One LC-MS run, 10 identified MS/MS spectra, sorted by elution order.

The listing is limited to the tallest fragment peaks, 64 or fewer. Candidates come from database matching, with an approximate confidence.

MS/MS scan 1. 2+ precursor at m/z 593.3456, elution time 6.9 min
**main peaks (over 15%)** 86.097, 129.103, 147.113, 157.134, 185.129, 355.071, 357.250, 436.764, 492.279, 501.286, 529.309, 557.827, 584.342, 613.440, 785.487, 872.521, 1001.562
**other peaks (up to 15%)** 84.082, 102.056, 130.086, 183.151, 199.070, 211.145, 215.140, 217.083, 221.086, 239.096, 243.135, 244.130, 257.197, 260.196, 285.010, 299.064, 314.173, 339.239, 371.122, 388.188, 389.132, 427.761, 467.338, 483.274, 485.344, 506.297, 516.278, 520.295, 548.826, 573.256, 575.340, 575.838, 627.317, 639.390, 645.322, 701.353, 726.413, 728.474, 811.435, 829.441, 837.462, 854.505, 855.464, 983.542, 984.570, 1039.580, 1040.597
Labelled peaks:
m/z 147.113: y_1
m/z 260.196: y_2
m/z 357.250: y_3
m/z 485.344: y_4
m/z 613.440: y_5
m/z 728.474: y_6
m/z 785.487: y_7
m/z 872.521: y_8
m/z 436.764: y_8++
m/z 1001.562: y_9
m/z 501.286: y_9++
m/z 557.827: y_10++
m/z 185.129: b_2
m/z 314.173: b_3
m/z 573.256: b_6
m/z 701.353: b_7
m/z 829.441: b_8
m/z 1039.580: b_10
m/z 520.295: b_10++
m/z 129.103: y_1-H2O
m/z 130.086: y_1-NH3
m/z 339.239: y_3-H2O
m/z 467.338: y_4-H2O
m/z 854.505: y_8-H2O
m/z 427.761: y_8-H2O++
m/z 983.542: y_9-H2O
m/z 492.279: y_9-H2O++
m/z 548.826: y_10-H2O++
m/z 811.435: b_8-H2O
m/z 157.134: a_2
m/z 584.342: prec-H2O++
m/z 183.151: int PI-CO
m/z 199.070: int ES-H2O
m/z 211.145: int PI
m/z 215.140: int LE-CO
m/z 217.083: int ES
m/z 243.135: int LE
m/z 244.130: int DK
m/z 257.197: int KK
m/z 389.132: int ESGD
m/z 84.082: immonium K-NH3
m/z 86.097: immonium L/I
m/z 102.056: immonium E
Shortlist:
#1 ALESGDKKPIK	99%

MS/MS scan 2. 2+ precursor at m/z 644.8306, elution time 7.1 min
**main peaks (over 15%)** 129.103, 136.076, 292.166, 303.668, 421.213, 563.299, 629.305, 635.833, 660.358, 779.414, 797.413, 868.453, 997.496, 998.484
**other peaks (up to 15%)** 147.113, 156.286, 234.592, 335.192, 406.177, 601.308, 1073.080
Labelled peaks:
m/z 147.113: y_1
m/z 335.192: y_3
m/z 563.299: y_5
m/z 660.358: y_6
m/z 797.413: y_7
m/z 868.453: y_8
m/z 997.496: y_9
m/z 292.166: b_2
m/z 421.213: b_3
m/z 629.305: b_5
m/z 129.103: y_1-H2O
m/z 601.308: a_5
m/z 136.076: immonium Y
Shortlist:
#1 YKEAHPEVSTK	99%

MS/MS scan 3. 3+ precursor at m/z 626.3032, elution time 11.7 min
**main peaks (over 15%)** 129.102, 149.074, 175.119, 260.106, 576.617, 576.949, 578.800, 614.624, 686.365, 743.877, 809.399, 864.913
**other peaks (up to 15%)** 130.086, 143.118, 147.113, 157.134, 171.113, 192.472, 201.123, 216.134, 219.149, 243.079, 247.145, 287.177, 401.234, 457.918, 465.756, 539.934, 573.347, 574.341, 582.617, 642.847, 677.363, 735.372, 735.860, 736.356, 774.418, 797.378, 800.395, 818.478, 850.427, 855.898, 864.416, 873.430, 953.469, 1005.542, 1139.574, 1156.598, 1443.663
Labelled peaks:
m/z 175.119: y_1
m/z 573.347: y_4
m/z 287.177: y_4++
m/z 401.234: y_6++
m/z 465.756: y_7++
m/z 1156.598: y_9
m/z 578.800: y_9++
m/z 642.847: y_10++
m/z 686.365: y_11++
m/z 743.877: y_12++
m/z 809.399: y_13++
m/z 539.934: y_13+++
m/z 873.430: y_14++
m/z 582.617: y_14+++
m/z 260.106: b_2
m/z 1139.574: y_9-NH3
m/z 677.363: y_11-H2O++
m/z 735.372: y_12-NH3++
m/z 800.395: y_13-H2O++
m/z 864.416: y_14-H2O++
m/z 864.913: y_14-NH3++
m/z 243.079: b_2-NH3
m/z 216.134: int SK
Shortlist:
#1 MQMDSKPEELDRLER	99%

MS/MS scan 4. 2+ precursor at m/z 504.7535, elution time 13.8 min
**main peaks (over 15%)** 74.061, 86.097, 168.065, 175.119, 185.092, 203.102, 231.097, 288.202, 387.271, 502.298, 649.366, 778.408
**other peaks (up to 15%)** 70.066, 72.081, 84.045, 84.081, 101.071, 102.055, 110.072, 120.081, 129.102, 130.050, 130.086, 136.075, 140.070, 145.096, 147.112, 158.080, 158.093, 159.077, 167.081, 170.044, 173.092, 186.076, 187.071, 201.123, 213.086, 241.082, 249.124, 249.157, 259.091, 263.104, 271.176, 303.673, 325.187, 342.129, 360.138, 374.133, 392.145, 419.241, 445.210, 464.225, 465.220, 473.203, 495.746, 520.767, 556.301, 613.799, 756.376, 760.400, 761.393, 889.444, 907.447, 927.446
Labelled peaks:
m/z 175.119: y_1
m/z 288.202: y_2
m/z 387.271: y_3
m/z 502.298: y_4
m/z 649.366: y_5
m/z 325.187: y_5++
m/z 778.408: y_6
m/z 907.447: y_7
m/z 231.097: b_2
m/z 360.138: b_3
m/z 158.093: y_1-NH3
m/z 271.176: y_2-NH3
m/z 760.400: y_6-H2O
m/z 889.444: y_7-H2O
m/z 213.086: b_2-H2O
m/z 342.129: b_3-H2O
m/z 74.061: a_1
m/z 203.102: a_2
m/z 495.746: prec-H2O++
m/z 241.082: int EE-H2O
m/z 259.091: int EE
m/z 263.104: int FD
m/z 374.133: int EFD-H2O
m/z 392.145: int EFD
m/z 72.081: immonium V
m/z 84.045: immonium E-H2O
m/z 86.097: immonium L/I
m/z 102.055: immonium E
m/z 120.081: immonium F
Shortlist:
#1 TEEFDVIR	99%
Likely co-fragmented peptide: ATIGEIGNAEHMLR/3 at m/z 504.59, with b_2 173.092, y_3 419.241, y_4 556.301, y_6 756.376, y_8 927.446

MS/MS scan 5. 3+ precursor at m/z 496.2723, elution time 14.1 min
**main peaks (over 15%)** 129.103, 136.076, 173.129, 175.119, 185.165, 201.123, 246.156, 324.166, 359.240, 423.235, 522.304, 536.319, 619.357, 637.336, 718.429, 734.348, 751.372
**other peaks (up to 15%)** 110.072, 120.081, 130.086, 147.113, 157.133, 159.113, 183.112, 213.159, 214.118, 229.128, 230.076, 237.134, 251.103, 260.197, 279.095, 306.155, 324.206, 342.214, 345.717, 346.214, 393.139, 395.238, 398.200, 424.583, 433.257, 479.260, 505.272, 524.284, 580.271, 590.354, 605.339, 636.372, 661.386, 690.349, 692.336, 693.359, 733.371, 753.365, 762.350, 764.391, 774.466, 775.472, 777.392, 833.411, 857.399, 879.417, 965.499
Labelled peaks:
m/z 175.119: y_1
m/z 246.156: y_2
m/z 359.240: y_3
m/z 522.304: y_4
m/z 637.336: y_5
m/z 751.372: y_6
m/z 324.166: b_3
m/z 423.235: b_4
m/z 536.319: b_5
m/z 965.499: b_9
m/z 229.128: y_2-NH3
m/z 342.214: y_3-NH3
m/z 505.272: y_4-NH3
m/z 734.348: y_6-NH3
m/z 833.411: y_7-NH3
m/z 306.155: b_3-H2O
m/z 619.357: b_6-H2O
m/z 718.429: b_7-H2O
m/z 159.113: a_2
m/z 395.238: a_4
m/z 173.129: int TV-CO
m/z 183.112: int TV-H2O
m/z 185.165: int VI-CO
m/z 201.123: int TV
m/z 213.159: int VI
m/z 214.118: int VN
m/z 230.076: int ND
m/z 237.134: int VH
m/z 251.103: int DY-CO
m/z 279.095: int DY
m/z 393.139: int NDY
m/z 110.072: immonium H
m/z 136.076: immonium Y
Shortlist:
#1 SVHVITVNDYLAR	99%

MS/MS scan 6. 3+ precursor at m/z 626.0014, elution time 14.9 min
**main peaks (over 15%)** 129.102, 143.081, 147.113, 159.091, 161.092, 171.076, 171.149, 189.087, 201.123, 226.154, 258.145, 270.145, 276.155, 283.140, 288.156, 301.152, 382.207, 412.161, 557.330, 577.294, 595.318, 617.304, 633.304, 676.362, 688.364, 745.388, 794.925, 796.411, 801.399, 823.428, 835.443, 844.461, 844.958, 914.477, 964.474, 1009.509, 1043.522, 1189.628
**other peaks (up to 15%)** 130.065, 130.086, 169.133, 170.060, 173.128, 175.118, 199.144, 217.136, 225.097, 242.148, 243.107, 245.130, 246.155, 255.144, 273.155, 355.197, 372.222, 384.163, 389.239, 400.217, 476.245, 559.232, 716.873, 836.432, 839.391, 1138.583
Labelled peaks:
m/z 147.113: y_1
m/z 276.155: y_2
m/z 389.239: y_3
m/z 557.330: y_5
m/z 688.364: y_6
m/z 835.443: y_7
m/z 964.474: y_8
m/z 1189.628: y_10
m/z 595.318: y_10++
m/z 716.873: y_13++
m/z 745.388: y_14++
m/z 794.925: y_15++
m/z 844.461: y_16++
m/z 189.087: b_2
m/z 288.156: b_3
m/z 129.102: y_1-H2O
m/z 130.086: y_1-NH3
m/z 258.145: y_2-H2O
m/z 171.076: b_2-H2O
m/z 270.145: b_3-H2O
m/z 161.092: a_2
m/z 171.149: int VV-CO
m/z 173.128: int TV-CO
m/z 199.144: int VV
m/z 201.123: int TV
m/z 226.154: int PK
m/z 301.152: int VGGS
m/z 355.197: int PKE
m/z 633.304: int PKEFM
m/z 844.958: y_16++ 13C
Shortlist:
#1 STVVGGSVPKEFMPAIEK	99%

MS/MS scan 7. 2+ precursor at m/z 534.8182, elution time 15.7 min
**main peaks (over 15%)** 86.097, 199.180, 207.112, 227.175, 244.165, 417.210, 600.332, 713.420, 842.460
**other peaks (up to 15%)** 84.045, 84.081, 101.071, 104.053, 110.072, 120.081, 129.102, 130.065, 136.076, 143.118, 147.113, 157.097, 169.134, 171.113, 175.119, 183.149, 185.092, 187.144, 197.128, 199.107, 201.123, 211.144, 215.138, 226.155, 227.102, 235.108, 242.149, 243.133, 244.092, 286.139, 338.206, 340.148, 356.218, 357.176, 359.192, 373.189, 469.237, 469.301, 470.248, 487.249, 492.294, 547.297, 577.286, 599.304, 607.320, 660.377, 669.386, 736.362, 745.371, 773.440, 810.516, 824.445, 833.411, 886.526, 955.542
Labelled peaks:
m/z 147.113: y_1
m/z 244.165: y_2
m/z 359.192: y_3
m/z 487.249: y_4
m/z 600.332: y_5
m/z 713.420: y_6
m/z 842.460: y_7
m/z 955.542: y_8
m/z 227.175: b_2
m/z 356.218: b_3
m/z 469.301: b_4
m/z 129.102: y_1-H2O
m/z 226.155: y_2-H2O
m/z 469.237: y_4-H2O
m/z 824.445: y_7-H2O
m/z 338.206: b_3-H2O
m/z 199.180: a_2
m/z 215.138: int LE-CO
m/z 242.149: int LQ
m/z 243.133: int LE
m/z 244.092: int QD
m/z 357.176: int LQD
m/z 84.045: immonium E-H2O
m/z 84.081: immonium K-NH3
m/z 86.097: immonium L/I
m/z 101.071: immonium Q
Shortlist:
#1 ILEILQDPK	99%

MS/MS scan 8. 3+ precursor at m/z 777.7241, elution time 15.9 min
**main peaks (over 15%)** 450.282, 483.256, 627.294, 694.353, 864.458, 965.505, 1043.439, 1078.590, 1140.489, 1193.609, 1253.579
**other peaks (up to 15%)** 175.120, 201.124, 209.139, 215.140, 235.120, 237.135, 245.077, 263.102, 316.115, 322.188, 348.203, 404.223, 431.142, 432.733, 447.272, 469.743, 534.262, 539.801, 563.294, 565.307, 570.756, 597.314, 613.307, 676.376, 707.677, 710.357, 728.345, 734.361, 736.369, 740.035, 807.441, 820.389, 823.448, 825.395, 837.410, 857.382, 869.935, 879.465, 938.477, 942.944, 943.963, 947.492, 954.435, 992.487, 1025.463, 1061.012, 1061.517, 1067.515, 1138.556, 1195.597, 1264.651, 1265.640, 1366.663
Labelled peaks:
m/z 450.282: y_3
m/z 565.307: y_4
m/z 694.353: y_5
m/z 807.441: y_6
m/z 404.223: y_6++
m/z 864.458: y_7
m/z 432.733: y_7++
m/z 965.505: y_8
m/z 483.256: y_8++
m/z 1078.590: y_9
m/z 539.801: y_9++
m/z 1193.609: y_10
m/z 597.314: y_10++
m/z 1264.651: y_11
m/z 942.944: y_16++
m/z 992.487: y_17++
m/z 1061.012: y_18++
m/z 707.677: y_18+++
m/z 740.035: y_19+++
m/z 348.203: b_3
m/z 447.272: b_4
m/z 676.376: b_6
m/z 823.448: b_7
m/z 938.477: b_8
m/z 469.743: b_8++
m/z 1067.515: b_9
m/z 534.262: b_9++
m/z 1138.556: b_10
m/z 1253.579: b_11
m/z 627.294: b_11++
m/z 1366.663: b_12
m/z 734.361: b_13++
m/z 947.492: y_8-H2O
m/z 201.124: int VT
m/z 209.139: int HV-CO
m/z 215.140: int IT
m/z 235.120: int PH
m/z 237.135: int HV
m/z 245.077: int DE
m/z 263.102: int FD
m/z 316.115: int DEA
m/z 431.142: int DEAD
m/z 563.294: int PHVTQ
m/z 1061.517: y_18++ 13C
Shortlist:
#1 IPHVTQFDEADITGLEDFRK	99%

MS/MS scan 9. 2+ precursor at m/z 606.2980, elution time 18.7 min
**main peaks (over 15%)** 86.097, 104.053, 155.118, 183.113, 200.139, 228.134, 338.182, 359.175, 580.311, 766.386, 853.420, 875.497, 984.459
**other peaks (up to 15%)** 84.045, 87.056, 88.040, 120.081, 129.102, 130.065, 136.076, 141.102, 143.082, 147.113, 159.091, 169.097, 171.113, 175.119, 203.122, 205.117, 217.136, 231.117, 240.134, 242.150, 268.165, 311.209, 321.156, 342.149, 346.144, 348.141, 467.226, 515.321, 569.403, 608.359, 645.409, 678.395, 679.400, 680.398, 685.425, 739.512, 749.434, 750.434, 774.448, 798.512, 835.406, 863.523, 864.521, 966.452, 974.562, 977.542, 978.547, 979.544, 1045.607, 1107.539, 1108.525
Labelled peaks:
m/z 175.119: y_1
m/z 338.182: y_2
m/z 467.226: y_3
m/z 580.311: y_4
m/z 766.386: y_5
m/z 853.420: y_6
m/z 984.459: y_7
m/z 228.134: b_2
m/z 359.175: b_3
m/z 321.156: y_2-NH3
m/z 835.406: y_6-H2O
m/z 966.452: y_7-H2O
m/z 342.149: b_3-NH3
m/z 87.056: a_1
m/z 200.139: a_2
m/z 84.045: immonium E-H2O
m/z 86.097: immonium L/I
m/z 104.053: immonium M
m/z 136.076: immonium Y
m/z 159.091: immonium W
Shortlist:
#1 NLMSWIEYR	99%

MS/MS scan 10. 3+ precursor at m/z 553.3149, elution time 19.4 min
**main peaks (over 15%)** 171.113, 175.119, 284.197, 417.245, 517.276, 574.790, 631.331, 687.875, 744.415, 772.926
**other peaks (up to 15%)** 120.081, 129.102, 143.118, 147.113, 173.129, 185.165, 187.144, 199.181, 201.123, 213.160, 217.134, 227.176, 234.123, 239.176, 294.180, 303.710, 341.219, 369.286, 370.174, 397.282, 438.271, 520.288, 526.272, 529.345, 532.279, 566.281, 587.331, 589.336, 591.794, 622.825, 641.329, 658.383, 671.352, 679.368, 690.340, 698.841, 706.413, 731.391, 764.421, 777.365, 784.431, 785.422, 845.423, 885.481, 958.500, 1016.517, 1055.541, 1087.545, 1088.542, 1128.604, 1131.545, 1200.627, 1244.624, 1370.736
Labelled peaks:
m/z 175.119: y_1
m/z 417.245: y_3
m/z 517.276: y_8++
m/z 574.790: y_9++
m/z 631.331: y_10++
m/z 687.875: y_11++
m/z 744.415: y_12++
m/z 772.926: y_13++
m/z 171.113: b_2
m/z 284.197: b_3
m/z 397.282: b_4
m/z 671.352: y_5-NH3
m/z 784.431: y_6-NH3
m/z 885.481: y_7-NH3
m/z 1016.517: y_8-NH3
m/z 1131.545: y_9-NH3
m/z 566.281: y_9-NH3++
m/z 1244.624: y_10-NH3
m/z 622.825: y_10-NH3++
m/z 143.118: a_2
m/z 369.286: a_4
m/z 199.181: int LL-CO
m/z 227.176: int LL
Shortlist:
#1 IGLLLDMTLRDIER	99%

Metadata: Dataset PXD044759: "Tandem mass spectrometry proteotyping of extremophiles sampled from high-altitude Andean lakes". The proteins underwent trypsin digestion. Spectra were acquired on Q Exactive HF.